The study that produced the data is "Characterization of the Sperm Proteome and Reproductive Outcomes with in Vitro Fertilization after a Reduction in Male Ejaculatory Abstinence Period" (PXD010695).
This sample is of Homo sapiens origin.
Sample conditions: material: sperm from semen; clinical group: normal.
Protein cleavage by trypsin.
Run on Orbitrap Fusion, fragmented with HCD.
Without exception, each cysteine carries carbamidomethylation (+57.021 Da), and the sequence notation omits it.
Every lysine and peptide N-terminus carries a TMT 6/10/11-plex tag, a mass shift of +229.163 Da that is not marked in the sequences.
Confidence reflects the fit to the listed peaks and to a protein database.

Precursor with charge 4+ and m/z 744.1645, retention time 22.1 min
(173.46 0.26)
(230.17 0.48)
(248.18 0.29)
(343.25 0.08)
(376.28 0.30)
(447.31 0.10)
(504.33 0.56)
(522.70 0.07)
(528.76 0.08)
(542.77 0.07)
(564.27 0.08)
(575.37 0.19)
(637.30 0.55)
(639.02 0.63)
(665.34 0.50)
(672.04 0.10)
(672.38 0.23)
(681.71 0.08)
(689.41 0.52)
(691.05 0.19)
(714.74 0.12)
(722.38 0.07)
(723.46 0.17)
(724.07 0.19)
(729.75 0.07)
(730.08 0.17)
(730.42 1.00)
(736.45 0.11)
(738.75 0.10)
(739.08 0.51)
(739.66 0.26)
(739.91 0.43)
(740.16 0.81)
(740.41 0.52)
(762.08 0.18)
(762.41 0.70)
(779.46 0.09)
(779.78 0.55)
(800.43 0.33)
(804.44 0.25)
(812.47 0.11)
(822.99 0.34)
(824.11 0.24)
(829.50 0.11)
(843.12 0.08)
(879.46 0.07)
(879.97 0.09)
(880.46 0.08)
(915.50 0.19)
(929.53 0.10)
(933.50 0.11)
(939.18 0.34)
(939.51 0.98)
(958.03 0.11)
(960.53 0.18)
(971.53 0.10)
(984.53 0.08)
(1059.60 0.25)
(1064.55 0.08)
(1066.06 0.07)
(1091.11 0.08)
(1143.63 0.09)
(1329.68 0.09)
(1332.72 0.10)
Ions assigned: y1 = 376.28 | y2 = 447.31 | y3 = 504.33 | y4 = 575.37 | y5 = 689.41 | y6 = 804.44 | y8 = 960.53 | y9 = 1059.60 | y12^2 = 822.99 | y16^3 = 779.78 | b3 = 637.30 | b7 = 1329.68 | b7^2 = 665.34 | b10^2 = 958.03 | b10^3 = 639.02 | b11^3 = 672.04 | b12^3 = 691.05 | b13^3 = 724.07 | b14^3 = 762.41 | b15^3 = 800.43 | b16^3 = 824.11 | b17^3 = 843.12 | parent-H2O^4 = 739.66 | parent-NH3^4 = 739.91 | tag ion = 230.17 | b11^3 iso1 = 672.38 | parent-NH3^4 iso1 = 740.16 | parent-NH3^4 iso2 = 740.41
Suggested sequence: YEN(deam)GKYDIKDVGVDNAGAK
Chance of being right: 0.95
Mods: deamidation on N3
Elemental formula: C121[13C]16H217N27[15N]4O41
Bond coverage: 11 of 18
Protein's organism: Escherichia coli
Measured neutral mass: 2972.629 Da
Residues the ladder does not order: Y1-N3, G4-D7, I8-D10